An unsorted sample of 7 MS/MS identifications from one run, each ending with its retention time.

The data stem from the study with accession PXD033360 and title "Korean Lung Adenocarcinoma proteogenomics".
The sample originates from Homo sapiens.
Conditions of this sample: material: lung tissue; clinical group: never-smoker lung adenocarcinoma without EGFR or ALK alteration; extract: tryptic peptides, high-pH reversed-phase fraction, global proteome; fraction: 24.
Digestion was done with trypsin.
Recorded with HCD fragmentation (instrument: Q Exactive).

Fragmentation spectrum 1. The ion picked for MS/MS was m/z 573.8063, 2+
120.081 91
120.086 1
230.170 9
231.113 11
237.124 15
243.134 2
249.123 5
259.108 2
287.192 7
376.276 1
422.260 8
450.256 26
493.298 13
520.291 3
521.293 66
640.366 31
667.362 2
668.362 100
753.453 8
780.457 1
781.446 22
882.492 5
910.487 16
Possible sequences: {"[+229.1629]-GYAFIEFA": "near certain, 99%"}
Identified fragments: 120.081 [Imm-F], 230.170 [tag ion], 237.124 [y2], 243.134 [int(IE)], 287.192 [b1], 422.260 [a2], 450.256 [b2], 493.298 [a3], 521.293 [b3], 640.366 [a4], 668.362 [b4], 753.453 [a5], 781.446 [b5], 882.492 [a6], 910.487 [b6]
tR = 177.6 min

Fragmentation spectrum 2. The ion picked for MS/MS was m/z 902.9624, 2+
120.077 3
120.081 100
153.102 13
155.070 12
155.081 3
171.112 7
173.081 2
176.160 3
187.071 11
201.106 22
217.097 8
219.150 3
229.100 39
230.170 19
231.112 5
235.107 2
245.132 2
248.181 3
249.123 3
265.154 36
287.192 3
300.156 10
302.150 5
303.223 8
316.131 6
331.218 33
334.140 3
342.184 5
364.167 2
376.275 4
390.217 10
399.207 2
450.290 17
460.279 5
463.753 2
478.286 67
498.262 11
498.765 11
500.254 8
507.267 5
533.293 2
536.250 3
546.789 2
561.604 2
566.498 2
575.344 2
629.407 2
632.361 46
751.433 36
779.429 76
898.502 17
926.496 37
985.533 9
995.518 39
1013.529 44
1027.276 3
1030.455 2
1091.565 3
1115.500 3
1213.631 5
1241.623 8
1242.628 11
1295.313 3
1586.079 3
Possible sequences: {"[+229.1629]-TFPGFFSPMLGEFV": "near certain, 99%"}
Identified fragments: 120.081 [Imm-F], 155.081 [int(PG)], 171.112 [int(LG)], 187.071 [int(GE)], 201.106 [int(PM-CO)], 217.097 [int(FS-H2O)], 229.100 [int(PM)], 230.170 [tag ion], 235.107 [int(FS)], 245.132 [int(ML)], 265.154 [y2], 300.156 [int(LGE)], 302.150 [int(FPG)], 303.223 [a1], 316.131 [int(SPM)], 331.218 [b1], 334.140 [int(GEF)], 342.184 [int(PML)], 399.207 [int(PMLG)], 450.290 [a2], 460.279 [b2-H2O], 478.286 [b2], 536.250 [int(PGFFS)], 575.344 [b3], 632.361 [b4], 751.433 [a5], 779.429 [b5], 898.502 [a6], 926.496 [b6], 985.533 [a7], 995.518 [b7-H2O], 1013.529 [b7], 1213.631 [a9], 1241.623 [b9], 1242.628 [b9 iso1]
tR = 182.2 min

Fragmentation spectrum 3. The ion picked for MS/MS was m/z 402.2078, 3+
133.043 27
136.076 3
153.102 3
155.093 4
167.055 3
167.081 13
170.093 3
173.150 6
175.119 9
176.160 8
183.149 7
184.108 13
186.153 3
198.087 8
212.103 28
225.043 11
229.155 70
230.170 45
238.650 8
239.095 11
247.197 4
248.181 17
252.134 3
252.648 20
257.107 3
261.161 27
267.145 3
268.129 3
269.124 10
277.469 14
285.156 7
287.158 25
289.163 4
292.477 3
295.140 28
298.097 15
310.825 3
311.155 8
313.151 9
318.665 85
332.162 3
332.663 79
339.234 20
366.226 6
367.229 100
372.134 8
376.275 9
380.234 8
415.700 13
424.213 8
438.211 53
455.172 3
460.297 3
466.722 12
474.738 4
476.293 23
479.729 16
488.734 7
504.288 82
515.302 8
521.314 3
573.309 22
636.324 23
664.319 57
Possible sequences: {"[+229.1629]-HHC[+57.0215]PNTPI": "very likely, 85%", "something else": "long shot, 15%"}
Identified fragments: 133.043 [Imm-C(cam)], 184.108 [int(PN-CO)], 212.103 [int(PN)], 229.155 [y2], 230.170 [tag ion], 252.648 [b2²⁺], 295.140 [int(PNT-H2O)], 298.097 [int(HC[+57.0215])], 313.151 [int(PNT)], 332.663 [b3²⁺], 339.234 [a1], 367.229 [b1], 372.134 [int(C[+57.0215]PN)], 438.211 [b5²⁺], 476.293 [a2], 479.729 [b6-H2O²⁺], 488.734 [b6²⁺], 504.288 [b2], 636.324 [a3], 664.319 [b3]
tR = 71.4 min

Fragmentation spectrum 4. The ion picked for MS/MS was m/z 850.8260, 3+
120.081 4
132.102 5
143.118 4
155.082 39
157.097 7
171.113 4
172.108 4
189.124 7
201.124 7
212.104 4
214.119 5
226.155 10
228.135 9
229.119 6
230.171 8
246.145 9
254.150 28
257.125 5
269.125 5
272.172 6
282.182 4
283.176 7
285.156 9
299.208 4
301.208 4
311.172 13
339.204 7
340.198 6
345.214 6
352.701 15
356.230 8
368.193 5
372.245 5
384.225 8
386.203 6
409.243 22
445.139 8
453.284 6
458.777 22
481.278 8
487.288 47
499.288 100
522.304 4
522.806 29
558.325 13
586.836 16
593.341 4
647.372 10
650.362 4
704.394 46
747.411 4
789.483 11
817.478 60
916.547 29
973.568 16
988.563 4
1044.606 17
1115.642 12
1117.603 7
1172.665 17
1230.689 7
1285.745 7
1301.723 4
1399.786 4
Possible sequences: {"[+229.1629]-AAQFGLVGAAGLGGLGVGGLGVPGVGGL": "near certain, 99%"}
Identified fragments: 120.081 [Imm-F], 132.102 [y1], 155.082 [int(PG)], 157.097 [int(VG)], 171.113 [y2-H2O], 189.124 [y2], 214.119 [int(GVG)], 228.135 [y3-H2O], 230.171 [tag ion], 246.145 [y3], 254.150 [int(GVP)], 257.125 [int(GAAG)], 285.156 [int(GLGG)], 301.208 [b1], 311.172 [int(GVPG)], 345.214 [y4], 368.193 [int(PGVGG)], 372.245 [b2], 499.288 [y6], 647.372 [b4], 704.394 [b5], 789.483 [a6], 817.478 [b6], 916.547 [b7], 973.568 [b8], 1044.606 [b9], 1115.642 [b10], 1172.665 [b11], 1285.745 [b12], 1399.786 [b14]
tR = 181.6 min

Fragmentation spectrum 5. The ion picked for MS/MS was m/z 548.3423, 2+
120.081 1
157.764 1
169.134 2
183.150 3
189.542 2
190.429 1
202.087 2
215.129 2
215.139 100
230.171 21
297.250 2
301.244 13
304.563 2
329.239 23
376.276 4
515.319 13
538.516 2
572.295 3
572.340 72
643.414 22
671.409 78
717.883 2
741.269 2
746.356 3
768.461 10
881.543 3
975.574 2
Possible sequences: {"[+229.1629]-VWGVPIPV": "near certain, 99%"}
Identified fragments: 215.139 [y2], 230.171 [tag ion], 301.244 [a1], 329.239 [b1], 515.319 [b2], 572.340 [b3], 643.414 [a4], 671.409 [b4], 768.461 [b5], 881.543 [b6]
tR = 181.1 min

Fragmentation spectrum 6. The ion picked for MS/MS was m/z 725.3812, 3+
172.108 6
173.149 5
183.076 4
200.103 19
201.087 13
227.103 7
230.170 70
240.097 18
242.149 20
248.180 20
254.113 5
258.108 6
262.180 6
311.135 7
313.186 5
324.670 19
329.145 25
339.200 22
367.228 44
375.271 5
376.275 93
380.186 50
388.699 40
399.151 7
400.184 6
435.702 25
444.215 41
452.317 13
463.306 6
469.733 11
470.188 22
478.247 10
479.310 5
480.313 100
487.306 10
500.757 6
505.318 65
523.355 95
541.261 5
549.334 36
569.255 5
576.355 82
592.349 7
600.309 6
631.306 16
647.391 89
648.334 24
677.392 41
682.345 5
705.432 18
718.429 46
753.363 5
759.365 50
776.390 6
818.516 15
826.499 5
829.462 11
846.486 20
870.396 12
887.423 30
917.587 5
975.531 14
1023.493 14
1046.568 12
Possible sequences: {"[+229.1629]-HLC[+47.9847]QQLQAEQAAAEK[+229.1629]": "very likely, 90%"}
Identified fragments: 172.108 [int(QA-CO)], 183.076 [int(AE-H2O)], 200.103 [int(QA)], 201.087 [int(AE)], 230.170 [tag ion], 240.097 [int(EQ-H2O)], 242.149 [int(QL)], 258.108 [int(EQ)], 311.135 [int(QAE-H2O)], 313.186 [int(LQA)], 329.145 [int(QAE)], 367.228 [b1], 376.275 [y1], 380.186 [b4²⁺], 400.184 [int(AEQA)], 435.702 [b5-NH3²⁺], 444.215 [b5²⁺], 452.317 [a2], 480.313 [b2], 487.306 [y2-H2O], 500.757 [b6²⁺], 505.318 [y2], 576.355 [y3], 600.309 [b8²⁺], 631.306 [b3], 647.391 [y4], 718.429 [y5], 759.365 [b4], 829.462 [y6-NH3], 846.486 [y6], 870.396 [b5-NH3], 887.423 [b5], 975.531 [y7], 1046.568 [y8]
tR = 123.9 min

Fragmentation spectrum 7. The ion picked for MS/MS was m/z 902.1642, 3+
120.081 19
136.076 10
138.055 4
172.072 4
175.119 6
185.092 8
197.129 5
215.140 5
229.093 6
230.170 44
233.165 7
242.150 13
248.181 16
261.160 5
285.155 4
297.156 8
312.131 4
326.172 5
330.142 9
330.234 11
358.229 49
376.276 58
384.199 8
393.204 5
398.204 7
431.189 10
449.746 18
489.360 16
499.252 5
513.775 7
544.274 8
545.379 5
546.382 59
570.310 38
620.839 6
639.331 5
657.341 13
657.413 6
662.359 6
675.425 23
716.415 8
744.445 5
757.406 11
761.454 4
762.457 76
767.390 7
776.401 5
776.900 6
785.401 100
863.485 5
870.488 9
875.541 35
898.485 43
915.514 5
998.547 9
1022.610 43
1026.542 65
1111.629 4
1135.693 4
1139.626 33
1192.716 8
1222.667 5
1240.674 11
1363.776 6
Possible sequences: {"[+229.1629]-QPDSQLQLTTGNGLFLSEGLK[+229.1629]": "near certain, 99%"}
Identified fragments: 120.081 [Imm-F], 172.072 [int(GN)], 197.129 [int(LT-H2O)], 215.140 [int(LT)], 229.093 [int(GNG)], 230.170 [tag ion], 233.165 [int(LF-CO)], 242.150 [int(QL)], 261.160 [int(LF)], 285.155 [int(NGL)], 330.142 [int(TGNG)], 330.234 [a1], 358.229 [b1], 376.276 [y1], 489.360 [y2], 546.382 [y3], 570.310 [b3], 639.331 [b4-H2O], 657.341 [b4], 657.413 [y4-H2O], 675.425 [y4], 744.445 [y5-H2O], 757.406 [a5], 762.457 [y5], 767.390 [b5-H2O], 785.401 [b5], 870.488 [a6], 875.541 [y6], 898.485 [b6], 998.547 [a7], 1022.610 [y7], 1026.542 [b7], 1111.629 [a8], 1135.693 [y8], 1139.626 [b8], 1192.716 [y9], 1222.667 [b9-H2O], 1240.674 [b9], 1363.776 [y11]
tR = 167.5 min